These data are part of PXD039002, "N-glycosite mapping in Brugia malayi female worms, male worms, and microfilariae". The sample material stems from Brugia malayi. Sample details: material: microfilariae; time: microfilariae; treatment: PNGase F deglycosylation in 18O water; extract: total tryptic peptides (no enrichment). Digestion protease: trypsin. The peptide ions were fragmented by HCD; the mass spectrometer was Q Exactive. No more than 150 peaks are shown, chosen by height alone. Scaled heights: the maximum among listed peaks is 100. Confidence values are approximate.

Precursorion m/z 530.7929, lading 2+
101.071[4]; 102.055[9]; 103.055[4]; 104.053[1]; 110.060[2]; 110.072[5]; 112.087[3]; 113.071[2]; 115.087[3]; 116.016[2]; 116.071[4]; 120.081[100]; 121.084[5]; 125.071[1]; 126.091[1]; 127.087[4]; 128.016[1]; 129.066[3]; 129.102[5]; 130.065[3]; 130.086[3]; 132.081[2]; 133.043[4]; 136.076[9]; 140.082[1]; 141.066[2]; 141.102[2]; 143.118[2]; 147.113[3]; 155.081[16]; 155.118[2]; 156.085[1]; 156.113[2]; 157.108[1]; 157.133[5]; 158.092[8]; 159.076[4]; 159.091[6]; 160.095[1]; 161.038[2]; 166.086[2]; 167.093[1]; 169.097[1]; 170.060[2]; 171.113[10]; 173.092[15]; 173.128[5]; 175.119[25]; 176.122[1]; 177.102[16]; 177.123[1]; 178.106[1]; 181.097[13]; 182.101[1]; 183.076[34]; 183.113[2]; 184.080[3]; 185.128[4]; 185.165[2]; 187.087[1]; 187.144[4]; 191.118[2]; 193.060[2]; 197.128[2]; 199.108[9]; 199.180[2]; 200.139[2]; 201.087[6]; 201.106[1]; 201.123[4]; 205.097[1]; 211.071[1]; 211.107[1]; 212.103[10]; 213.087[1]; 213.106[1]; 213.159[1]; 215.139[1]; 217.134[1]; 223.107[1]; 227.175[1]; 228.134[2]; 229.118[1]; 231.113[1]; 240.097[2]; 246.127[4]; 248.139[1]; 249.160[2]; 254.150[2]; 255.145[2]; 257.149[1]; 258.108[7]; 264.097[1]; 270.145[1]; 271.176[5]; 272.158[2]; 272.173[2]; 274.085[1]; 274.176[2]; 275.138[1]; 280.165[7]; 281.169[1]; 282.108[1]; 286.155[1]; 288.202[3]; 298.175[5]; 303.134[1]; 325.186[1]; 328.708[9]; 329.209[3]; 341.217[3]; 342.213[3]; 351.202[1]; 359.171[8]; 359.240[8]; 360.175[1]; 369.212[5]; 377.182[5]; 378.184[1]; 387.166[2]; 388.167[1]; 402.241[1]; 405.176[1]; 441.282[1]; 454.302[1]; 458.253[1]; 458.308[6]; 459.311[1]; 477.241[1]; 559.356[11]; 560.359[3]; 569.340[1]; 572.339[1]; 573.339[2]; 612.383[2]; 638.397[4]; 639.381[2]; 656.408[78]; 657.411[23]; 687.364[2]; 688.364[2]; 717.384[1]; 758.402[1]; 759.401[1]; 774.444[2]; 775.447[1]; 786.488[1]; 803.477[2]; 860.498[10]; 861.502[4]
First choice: EAGFPTVALR (99%)
PTMs: none
Molecular formula: C48H77N13O14
Matched intensity: 71%
Cleavages seen: 8 of 9
Order not shown by the fragments: E1-A2
Peak assignments: 101.071 [internal-AG-CO], 102.055 [a1], 112.087 [immonium R-NH3], 120.081 [immonium F], 121.084 [immonium F M+1], 129.066 [internal-AG], 143.118 [internal-VA-CO], 157.108 [y1-H2O], 157.133 [internal-AL-CO], 158.092 [y1-NH3], 171.113 [internal-VA], 173.092 [a2], 173.128 [internal-TV-CO], 175.119 [y1], 176.122 [y1 M+1], 177.102 [internal-GF-CO], 178.106 [internal-GF-CO M+1], 181.097 [internal-PT-H2O], 182.101 [internal-PT-H2O M+1], 183.076 [b2-H2O], 183.113 [internal-TV-H2O], 184.080 [b2-H2O M+1], 185.128 [internal-AL], 199.108 [internal-PT], 201.087 [b2], 201.123 [internal-TV], 205.097 [internal-GF], 240.097 [b3-H2O], 254.150 [internal-TVA-H2O], 258.108 [b3], 271.176 [y2-NH3], 272.158 [internal-TVA], 280.165 [internal-PTV-H2O], 281.169 [internal-PTV-H2O M+1], 288.202 [y2], 298.175 [internal-PTV], 328.708 [y6²⁺], 329.209 [y6²⁺ M+1], 342.213 [y3-NH3], 359.240 [y3], 369.212 [internal-PTVA], 377.182 [a4], 378.184 [a4 M+1], 387.166 [b4-H2O], 388.167 [b4-H2O M+1], 402.241 [y7²⁺], 405.176 [b4], 441.282 [y4-NH3], 458.308 [y4], 459.311 [y4 M+1], 559.356 [y5], 560.359 [y5 M+1], 638.397 [y6-H2O], 639.381 [y6-NH3], 656.408 [y6], 657.411 [y6 M+1], 803.477 [y7], 860.498 [y8], 861.502 [y8 M+1]